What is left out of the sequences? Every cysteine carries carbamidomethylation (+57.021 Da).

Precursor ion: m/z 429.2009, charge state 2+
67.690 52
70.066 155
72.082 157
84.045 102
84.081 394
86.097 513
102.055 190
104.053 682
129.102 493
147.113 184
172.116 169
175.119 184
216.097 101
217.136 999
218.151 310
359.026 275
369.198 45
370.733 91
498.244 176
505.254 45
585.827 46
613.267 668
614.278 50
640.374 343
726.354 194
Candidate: MLDEGHR
Estimated confidence: 99%
Molecular formula: C34H56N12O12S
Theoretical neutral mass: 856.3861 Da
Precursor mass error: +1.3 ppm
Matched intensity: 57%
Bonds covered: 5 of 6
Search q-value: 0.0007
Taxon: Pseudomonas putida
Ion assignments:
67.690 52 ?
70.066 155 ?
72.082 157 ?
84.045 102 E-H2O immonium
84.081 394 ?
86.097 513 L/I immonium
102.055 190 E immonium
104.053 682 M immonium
129.102 493 ?
147.113 184 ?
172.116 169 ?
175.119 184 y_1
216.097 101 ?
217.136 999 a_2
218.151 310 ?
359.026 275 ?
369.198 45 y_3
370.733 91 ?
498.244 176 y_4
505.254 45 ?
585.827 46 ?
613.267 668 y_5
614.278 50 ?
640.374 343 ?
726.354 194 y_6

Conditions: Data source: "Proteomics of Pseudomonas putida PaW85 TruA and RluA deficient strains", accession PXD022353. Source species: Pseudomonas putida KT2440. Conditions of this sample: strain: PaW85 (KT2440 isogenic); material: whole cells; genotype: wild type; medium: M9 glucose + casamino acids; time: mid-log phase. Peptides were generated by digestion with trypsin. The data come from LTQ Orbitrap XL.